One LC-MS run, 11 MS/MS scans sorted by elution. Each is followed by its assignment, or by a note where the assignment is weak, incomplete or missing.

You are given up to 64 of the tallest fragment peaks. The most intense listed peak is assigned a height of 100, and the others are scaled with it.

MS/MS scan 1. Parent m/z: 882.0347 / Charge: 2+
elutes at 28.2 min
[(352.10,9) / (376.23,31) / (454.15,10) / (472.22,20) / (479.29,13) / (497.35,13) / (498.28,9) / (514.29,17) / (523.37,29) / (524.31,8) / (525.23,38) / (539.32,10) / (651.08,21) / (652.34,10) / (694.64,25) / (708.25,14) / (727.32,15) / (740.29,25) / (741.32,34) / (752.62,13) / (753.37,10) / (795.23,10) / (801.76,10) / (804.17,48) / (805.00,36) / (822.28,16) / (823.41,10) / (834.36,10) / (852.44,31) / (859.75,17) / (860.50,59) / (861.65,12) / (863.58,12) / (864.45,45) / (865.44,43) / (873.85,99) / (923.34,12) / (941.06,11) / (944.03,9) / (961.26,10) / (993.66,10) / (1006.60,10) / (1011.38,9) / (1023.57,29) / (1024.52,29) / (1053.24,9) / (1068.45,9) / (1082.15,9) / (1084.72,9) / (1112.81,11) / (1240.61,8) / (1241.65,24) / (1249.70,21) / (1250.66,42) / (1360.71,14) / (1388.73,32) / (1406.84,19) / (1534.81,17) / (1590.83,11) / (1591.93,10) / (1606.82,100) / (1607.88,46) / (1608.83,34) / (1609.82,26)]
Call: K[TMT6plex]RPETVATQFK[TMT6plex] 0.65; alternatively [TMT6plex]-KRPETVATQFK[TMT6plex] 0.20
From protein: Unconventional myosin-Ic (MYO1C, O00159)
What each peak is for the first candidate: y1 at 376.23 | b2-NH3 at 497.35 | b2 at 514.29 | y2 at 523.37 | y2 M+1 at 524.31 | b4 at 740.29 | precursor-NH3(2+) at 873.85 | b7-H2O at 993.66 | y7 at 1023.57 | b9 at 1240.61 | y9 at 1249.70 | y10-NH3 at 1388.73

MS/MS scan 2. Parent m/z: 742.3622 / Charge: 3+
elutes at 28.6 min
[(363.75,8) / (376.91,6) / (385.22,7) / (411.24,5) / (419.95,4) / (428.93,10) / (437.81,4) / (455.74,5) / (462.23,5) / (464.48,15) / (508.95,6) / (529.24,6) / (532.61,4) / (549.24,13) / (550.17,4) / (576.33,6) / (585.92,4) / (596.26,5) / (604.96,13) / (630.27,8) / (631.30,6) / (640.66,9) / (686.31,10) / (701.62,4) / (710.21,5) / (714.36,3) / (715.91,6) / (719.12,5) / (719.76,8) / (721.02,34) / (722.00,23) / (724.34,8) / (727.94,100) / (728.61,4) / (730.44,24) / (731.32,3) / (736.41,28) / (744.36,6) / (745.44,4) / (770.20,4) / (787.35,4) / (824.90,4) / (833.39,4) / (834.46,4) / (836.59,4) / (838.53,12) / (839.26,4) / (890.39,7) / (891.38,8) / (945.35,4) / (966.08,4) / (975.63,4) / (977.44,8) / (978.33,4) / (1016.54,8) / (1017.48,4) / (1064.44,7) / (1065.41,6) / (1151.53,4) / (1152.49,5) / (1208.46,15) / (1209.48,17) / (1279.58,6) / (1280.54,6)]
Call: [TMT6plex]-GGAGGTRSAAGSSSGFHSWTR selected as M+2 0.90
Modifications: a TMT 6/10/11-plex tag on the N-terminus; Chemical formula: C90[13C]4H144N31[15N]O31; Matched intensity: 23%; Bonds covered: 13 of 20; From protein: Neurofilament heavy polypeptide (NEFH, P12036)
What each peak is: y3 at 462.23 | b5 at 529.24 | y4 at 549.24 | y4 M+1 at 550.17 | y10(2+) at 576.33 | y11(2+) at 604.96 | b6 at 630.27 | y5 at 686.31 | y14(2+) at 719.76 | y6 at 833.39 | y7 at 890.39 | y8 at 977.44 | y8 M+1 at 978.33 | y9 at 1064.44 | y9 M+1 at 1065.41 | y10 at 1151.53 | y11 at 1208.46 | y12 at 1279.58

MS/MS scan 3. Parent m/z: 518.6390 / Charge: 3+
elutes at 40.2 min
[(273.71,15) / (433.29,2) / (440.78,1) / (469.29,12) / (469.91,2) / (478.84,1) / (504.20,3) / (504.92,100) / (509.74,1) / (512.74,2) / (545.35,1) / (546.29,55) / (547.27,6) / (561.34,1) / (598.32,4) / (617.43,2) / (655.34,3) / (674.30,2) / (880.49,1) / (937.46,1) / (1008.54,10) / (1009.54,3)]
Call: AIRQQDPGAALGK[TMT6plex] 0.90
Modifications: a TMT 6/10/11-plex tag on K13; Chemical formula: C64[13C]4H117N20[15N]O20; Matched intensity: 92%; Bonds covered: 3 of 12; From protein: Acyl-CoA synthetase short-chain family member 3, mitochondrial (ACSS3, Q9H6R3)
What each peak is: y3(2+) at 273.71 | y2 at 433.29 | b4 or b9(2+) at 469.29 | b10(2+) at 504.92 | precursor-H2O(3+) at 512.74 | y3 at 546.29 | y3 M+1 at 547.27 | y10-H2O(2+) at 598.32 | y4 at 617.43 | b9 at 937.46 | b10 at 1008.54 | b10 M+1 at 1009.54

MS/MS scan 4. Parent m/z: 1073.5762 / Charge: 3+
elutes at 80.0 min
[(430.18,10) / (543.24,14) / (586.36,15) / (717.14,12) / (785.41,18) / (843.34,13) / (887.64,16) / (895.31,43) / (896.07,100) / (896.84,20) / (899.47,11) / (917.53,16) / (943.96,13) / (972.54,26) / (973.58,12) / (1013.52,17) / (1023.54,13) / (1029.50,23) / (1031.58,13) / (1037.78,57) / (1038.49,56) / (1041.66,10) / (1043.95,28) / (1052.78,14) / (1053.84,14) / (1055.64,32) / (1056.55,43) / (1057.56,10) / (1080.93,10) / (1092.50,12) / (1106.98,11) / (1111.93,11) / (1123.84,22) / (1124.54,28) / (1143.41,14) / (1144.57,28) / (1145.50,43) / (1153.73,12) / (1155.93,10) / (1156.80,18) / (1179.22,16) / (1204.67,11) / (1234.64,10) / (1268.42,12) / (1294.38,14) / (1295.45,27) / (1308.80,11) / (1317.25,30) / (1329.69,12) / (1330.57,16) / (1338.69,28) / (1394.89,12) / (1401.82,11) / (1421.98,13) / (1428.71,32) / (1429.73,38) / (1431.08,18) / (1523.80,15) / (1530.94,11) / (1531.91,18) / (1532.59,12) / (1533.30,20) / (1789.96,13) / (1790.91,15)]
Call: [TMT6plex]-SLLSNVEGDNAVPMQHNNRPTQPLK[TMT6plex] selected as M+1 0.35; alternatively [TMT6plex]-SLLSNVEGDNAVPMQ[Deamidated]HNNRPTQPLK[TMT6plex] 0.25; alternatively [TMT6plex]-SLLSNVEGDNAVPMQHNNRPTQ[Deamidated]PLK[TMT6plex] 0.10
What each peak is for the first candidate: b2 at 430.18 | b3 at 543.24 | y3 at 586.36 | b6 at 843.34 | y13(2+) at 895.31 | b7 at 972.54 | b7 M+1 at 973.58 | b8 at 1029.50 | y16(2+) at 1037.78 | y18(2+) at 1123.84 | b9 at 1144.57 | b19(2+) at 1153.73 | y19-H2O(2+) at 1179.22 | b11 at 1329.69 | y23(2+) at 1394.89 | b24(2+) at 1421.98 | b12 at 1428.71 | y13 at 1789.96 | y13 M+1 at 1790.91

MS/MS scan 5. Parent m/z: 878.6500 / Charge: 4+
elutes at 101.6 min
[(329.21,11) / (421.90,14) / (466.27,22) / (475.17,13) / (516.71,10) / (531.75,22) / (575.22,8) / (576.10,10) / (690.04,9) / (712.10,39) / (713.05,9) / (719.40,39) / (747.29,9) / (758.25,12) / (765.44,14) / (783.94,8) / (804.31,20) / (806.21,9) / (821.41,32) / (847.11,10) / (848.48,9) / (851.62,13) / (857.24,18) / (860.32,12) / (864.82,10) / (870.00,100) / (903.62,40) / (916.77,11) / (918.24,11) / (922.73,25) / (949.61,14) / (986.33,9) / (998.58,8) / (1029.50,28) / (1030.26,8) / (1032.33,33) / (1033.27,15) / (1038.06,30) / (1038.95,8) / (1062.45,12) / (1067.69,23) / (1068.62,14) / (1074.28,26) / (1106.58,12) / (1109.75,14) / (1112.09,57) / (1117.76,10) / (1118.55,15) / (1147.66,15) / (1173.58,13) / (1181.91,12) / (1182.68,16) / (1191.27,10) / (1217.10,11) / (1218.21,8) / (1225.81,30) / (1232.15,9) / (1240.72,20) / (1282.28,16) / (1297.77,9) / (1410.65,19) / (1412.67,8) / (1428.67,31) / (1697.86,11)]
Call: [TMT6plex]-LYGITTALSQC[Carbamidomethyl]PQGHNYC[Carbamidomethyl]SVNNGGC[Carbamidomethyl]THLC[Carbamidomethyl] 0.99
Modifications: a TMT 6/10/11-plex tag on the N-terminus, carbamidomethylation on C11, carbamidomethylation on C18, carbamidomethylation on C25 and carbamidomethylation on C29; Chemical formula: C143[13C]4H228N43[15N]O48S4; Matched intensity: 41%; Bonds covered: 15 of 28; From protein: Nidogen-1 (NID1, P14543); Cleavage: one end was not made by the enzyme
What each peak is: y9(2+) at 516.71 | b9(2+) at 575.22 | y12(2+) or y5 at 690.04 | b11(2+) at 719.40 | y6 at 747.29 | y7 at 804.31 | b14-H2O(2+) at 851.62 | b14(2+) or b6-H2O at 860.32 | y8 at 918.24 | b7 at 949.61 | b16(2+) at 986.33 | y9 at 1032.33 | y9 M+1 at 1033.27 | y18(2+) at 1038.06 | b8 at 1062.45 | b17(2+) at 1067.69 | b27(3+) at 1074.28 | b28(3+) at 1112.09 | y19(2+) at 1117.76 | b18(2+) at 1147.66 | y20(2+) at 1181.91 | b19(2+) at 1191.27 | y21(2+) at 1225.81 | b20(2+) at 1240.72 | y22(2+) at 1282.28 | b21(2+) at 1297.77

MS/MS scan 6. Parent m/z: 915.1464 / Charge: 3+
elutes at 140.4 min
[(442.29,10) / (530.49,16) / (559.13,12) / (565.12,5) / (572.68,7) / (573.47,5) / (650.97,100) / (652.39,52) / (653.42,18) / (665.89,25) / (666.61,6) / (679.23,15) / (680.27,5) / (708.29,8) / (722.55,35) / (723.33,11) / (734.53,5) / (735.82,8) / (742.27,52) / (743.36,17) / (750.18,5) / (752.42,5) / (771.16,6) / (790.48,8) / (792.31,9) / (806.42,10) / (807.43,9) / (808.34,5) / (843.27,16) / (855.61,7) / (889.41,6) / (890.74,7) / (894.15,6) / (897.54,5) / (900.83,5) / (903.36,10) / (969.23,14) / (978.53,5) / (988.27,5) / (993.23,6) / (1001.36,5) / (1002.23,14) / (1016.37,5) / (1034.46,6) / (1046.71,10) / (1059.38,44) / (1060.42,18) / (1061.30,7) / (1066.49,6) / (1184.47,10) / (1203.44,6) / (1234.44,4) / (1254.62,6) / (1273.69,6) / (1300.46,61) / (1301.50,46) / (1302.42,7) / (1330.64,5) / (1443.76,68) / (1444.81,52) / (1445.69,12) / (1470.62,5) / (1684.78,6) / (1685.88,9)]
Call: [TMT6plex]-IVPLPGPP[Oxidation]GAEGLPGSP[Oxidation]GFP[Oxidation]GPQGDR 0.60
What each peak is: b2 at 442.29 | y10(2+) at 530.49 | y13(2+) at 650.97 | b4 at 652.39 | b4 M+1 at 653.42 | b12(2+) at 665.89 | b13(2+) at 722.55 | y15(2+) at 735.82 | y7 at 742.27 | y7 M+1 at 743.36 | b15-H2O(2+) at 790.48 | b6 at 806.42 | b16(2+) at 843.27 | y8 at 889.41 | y20(2+) at 969.23 | y22(2+) at 1046.71 | y10 at 1059.38 | y10 M+1 at 1060.42 | y12 at 1203.44 | b11 at 1273.69 | y13 at 1300.46 | y13 M+1 at 1301.50 | b12 at 1330.64 | b13 at 1443.76 | b13 M+1 at 1444.81 | y15 at 1470.62 | b16 at 1684.78

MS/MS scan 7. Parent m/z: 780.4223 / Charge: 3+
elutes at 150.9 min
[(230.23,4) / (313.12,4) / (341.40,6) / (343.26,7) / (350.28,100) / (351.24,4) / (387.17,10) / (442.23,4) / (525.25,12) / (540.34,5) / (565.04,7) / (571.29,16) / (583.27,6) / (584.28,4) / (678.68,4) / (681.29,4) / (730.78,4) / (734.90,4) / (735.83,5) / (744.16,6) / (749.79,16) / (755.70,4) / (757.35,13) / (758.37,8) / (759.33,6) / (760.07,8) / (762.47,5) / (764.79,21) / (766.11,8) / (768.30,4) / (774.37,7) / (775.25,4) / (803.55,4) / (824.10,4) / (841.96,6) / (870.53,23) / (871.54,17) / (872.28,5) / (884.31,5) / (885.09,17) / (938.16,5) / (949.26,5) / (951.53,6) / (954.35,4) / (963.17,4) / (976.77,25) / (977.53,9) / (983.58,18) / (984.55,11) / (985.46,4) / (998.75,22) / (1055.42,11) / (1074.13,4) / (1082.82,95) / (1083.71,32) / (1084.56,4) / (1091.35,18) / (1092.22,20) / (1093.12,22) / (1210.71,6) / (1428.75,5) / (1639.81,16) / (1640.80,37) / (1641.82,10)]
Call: [TMT6plex]-LVEWIIVQC[Carbamidomethyl]GPDVGRPDR selected as M+1 0.90
Modifications: a TMT 6/10/11-plex tag on the N-terminus and carbamidomethylation on C9; Chemical formula: C101[13C]4H169N28[15N]O29S; Matched intensity: 51%; Bonds covered: 10 of 17; From protein: Transgelin (TAGLN, Q01995)
What each peak is: b1 at 343.26 | y6(2+) at 350.28 | y3 at 387.17 | b2 at 442.23 | y4-H2O at 525.25 | b3 at 571.29 | y5-NH3 at 583.27 | y6-H2O at 681.29 | y13(2+) at 734.90 | b4 at 757.35 | b5 at 870.53 | y15(2+) at 884.31 | y9-NH3 at 951.53 | b15(2+) at 976.77 | b6 at 983.58 | b6 M+1 at 984.55 | y17(2+) at 998.75 | b17(2+) at 1082.82 | b8 at 1210.71 | b12 at 1639.81

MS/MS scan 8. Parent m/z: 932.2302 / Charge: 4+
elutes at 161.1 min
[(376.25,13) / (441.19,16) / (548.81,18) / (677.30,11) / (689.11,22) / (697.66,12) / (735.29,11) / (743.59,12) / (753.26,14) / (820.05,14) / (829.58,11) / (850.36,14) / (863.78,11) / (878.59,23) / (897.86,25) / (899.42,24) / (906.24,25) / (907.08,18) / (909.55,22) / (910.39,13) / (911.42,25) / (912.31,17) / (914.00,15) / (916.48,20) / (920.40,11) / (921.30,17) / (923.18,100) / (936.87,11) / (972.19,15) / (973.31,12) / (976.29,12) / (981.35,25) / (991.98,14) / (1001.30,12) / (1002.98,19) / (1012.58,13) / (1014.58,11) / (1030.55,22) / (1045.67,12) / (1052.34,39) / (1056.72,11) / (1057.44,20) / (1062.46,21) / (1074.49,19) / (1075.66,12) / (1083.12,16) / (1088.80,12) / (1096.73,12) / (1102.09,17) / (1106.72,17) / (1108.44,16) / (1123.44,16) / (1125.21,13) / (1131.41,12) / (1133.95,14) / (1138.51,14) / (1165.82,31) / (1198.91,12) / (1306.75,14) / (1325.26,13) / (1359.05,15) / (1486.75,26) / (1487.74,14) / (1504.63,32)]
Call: [TMT6plex]-GPPAASPAMSPTTPVVTGATSLPTPAPYAMPEFQR selected as M+1 0.50
What each peak is: y7 or b8 at 878.59 | b21-H2O(2+) at 1045.67 | b10 at 1096.73 | y9 at 1138.51 | y22(2+) at 1165.82 | y11 at 1306.75 | y26(2+) at 1359.05 | y13-H2O at 1486.75 | y13-H2O M+1 at 1487.74 | y13 at 1504.63

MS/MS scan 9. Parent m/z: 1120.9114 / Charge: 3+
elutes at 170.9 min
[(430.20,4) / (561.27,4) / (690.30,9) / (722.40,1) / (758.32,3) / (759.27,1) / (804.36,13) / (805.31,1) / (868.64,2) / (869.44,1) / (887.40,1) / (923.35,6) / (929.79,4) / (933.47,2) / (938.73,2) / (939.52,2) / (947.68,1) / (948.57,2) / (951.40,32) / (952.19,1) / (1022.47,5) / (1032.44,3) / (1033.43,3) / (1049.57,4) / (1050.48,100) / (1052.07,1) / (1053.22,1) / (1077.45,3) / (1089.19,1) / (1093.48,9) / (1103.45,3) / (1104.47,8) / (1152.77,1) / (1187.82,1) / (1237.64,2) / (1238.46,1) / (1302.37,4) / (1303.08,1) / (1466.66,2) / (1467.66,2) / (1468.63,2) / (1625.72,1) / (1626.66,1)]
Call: [TMT6plex]-DVVFNYLHATAFQGTPLAQ[Deamidated]AVEGPSENVR 0.35; alternatively [TMT6plex]-DVVFNYLHATAFQGTPLAQAVEGPSENVR selected as M+1 0.30; alternatively [TMT6plex]-DVVFNYLHATAFQ[Deamidated]GTPLAQAVEGPSENVR 0.10; alternatively [TMT6plex]-DVVFN[Deamidated]YLHATAFQGTPLAQAVEGPSENVR 0.05
What each peak is for the first candidate: b4 at 690.30 | y7 at 758.32 | y7 M+1 at 759.27 | b5 or b12(2+) at 804.36 | y18(2+) at 951.40 | b22(2+) at 1302.37 | y14 at 1467.66 | y14 M+1 at 1468.63 | y16 at 1625.72 | y16 M+1 at 1626.66

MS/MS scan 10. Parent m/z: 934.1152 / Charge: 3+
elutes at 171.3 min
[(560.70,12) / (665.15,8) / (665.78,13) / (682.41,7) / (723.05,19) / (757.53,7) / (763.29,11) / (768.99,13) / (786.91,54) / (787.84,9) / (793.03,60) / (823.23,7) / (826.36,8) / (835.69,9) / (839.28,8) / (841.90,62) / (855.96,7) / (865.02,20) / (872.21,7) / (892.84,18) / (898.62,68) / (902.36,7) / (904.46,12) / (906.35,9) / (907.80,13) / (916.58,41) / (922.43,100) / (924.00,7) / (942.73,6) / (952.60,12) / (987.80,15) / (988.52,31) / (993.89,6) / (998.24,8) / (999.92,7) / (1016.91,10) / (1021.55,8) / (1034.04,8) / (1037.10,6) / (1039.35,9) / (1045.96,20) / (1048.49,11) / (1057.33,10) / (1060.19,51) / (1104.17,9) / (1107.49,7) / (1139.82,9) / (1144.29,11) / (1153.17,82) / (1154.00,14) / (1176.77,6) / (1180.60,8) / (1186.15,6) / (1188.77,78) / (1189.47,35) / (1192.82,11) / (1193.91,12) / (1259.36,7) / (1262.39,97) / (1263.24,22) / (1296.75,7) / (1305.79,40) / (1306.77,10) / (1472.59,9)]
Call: [TMT6plex]-WPNLIHEPLDQGNC[Carbamidomethyl]AGSWAFSTA 0.99
Modifications: a TMT 6/10/11-plex tag on the N-terminus and carbamidomethylation on C14; Chemical formula: C123[13C]4H183N32[15N]O37S; Matched intensity: 41%; Bonds covered: 13 of 22; From protein: Tubulointerstitial nephritis antigen-like (TINAGL1, Q9GZM7); Cleavage: one end was not made by the enzyme
What each peak is: b7(2+) at 560.70 | b9(2+) at 665.78 | y6 at 682.41 | b10(2+) at 723.05 | b11(2+) at 786.91 | y8 at 826.36 | b14(2+) at 952.60 | b15(2+) at 987.80 | b16(2+) at 1016.91 | y10-H2O at 1039.35 | y10 at 1057.33 | b17(2+) at 1060.19 | b18-H2O(2+) or y21(2+) at 1144.29 | b18(2+) at 1153.17 | b19(2+) at 1188.77 | b20(2+) at 1262.39 | b21-H2O(2+) at 1296.75 | b21(2+) at 1305.79

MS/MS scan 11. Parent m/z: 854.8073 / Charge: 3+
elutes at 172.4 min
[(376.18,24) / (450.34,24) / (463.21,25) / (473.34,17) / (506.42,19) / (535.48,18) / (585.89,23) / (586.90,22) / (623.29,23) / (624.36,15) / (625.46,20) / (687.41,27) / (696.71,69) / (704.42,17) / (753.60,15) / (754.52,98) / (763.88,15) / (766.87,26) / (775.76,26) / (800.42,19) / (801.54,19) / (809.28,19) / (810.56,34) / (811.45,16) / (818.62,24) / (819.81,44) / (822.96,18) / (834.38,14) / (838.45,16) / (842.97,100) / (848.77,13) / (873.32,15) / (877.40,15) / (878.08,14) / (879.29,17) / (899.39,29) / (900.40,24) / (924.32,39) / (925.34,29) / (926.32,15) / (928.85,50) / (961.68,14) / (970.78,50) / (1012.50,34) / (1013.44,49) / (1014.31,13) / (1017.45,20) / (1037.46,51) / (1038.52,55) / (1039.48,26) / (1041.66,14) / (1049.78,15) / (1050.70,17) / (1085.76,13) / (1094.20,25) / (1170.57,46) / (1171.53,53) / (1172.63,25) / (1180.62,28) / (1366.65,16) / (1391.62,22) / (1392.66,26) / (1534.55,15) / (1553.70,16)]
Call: [TMT6plex]-ISEQIVIGTPGTVLDWC[Carbamidomethyl]SK[TMT6plex] selected as M+1 0.75
What each peak is: y1 at 376.18 | b6(2+) at 450.34 | y2 at 463.21 | b9(2+) at 585.89 | y3 at 623.29 | b10-H2O(2+) at 625.46 | b4 or y10-H2O(2+) at 687.41 | y10(2+) at 696.71 | b12-H2O(2+) at 704.42 | y12(2+) at 775.76 | b5 at 800.42 | y4 at 809.28 | b14-H2O(2+) at 810.56 | b14(2+) at 819.81 | y13-H2O(2+) at 822.96 | b15(2+) at 877.40 | b6 at 899.39 | y5 at 924.32 | y5 M+1 at 925.34 | b7 at 1012.50 | y6 at 1037.46 | b9 at 1170.57 | y10 at 1391.62

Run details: organism=Homo sapiens. Protease: trypsin. Setup: Orbitrap Fusion, CID. Fragment m/z values are accurate only to about 0.5.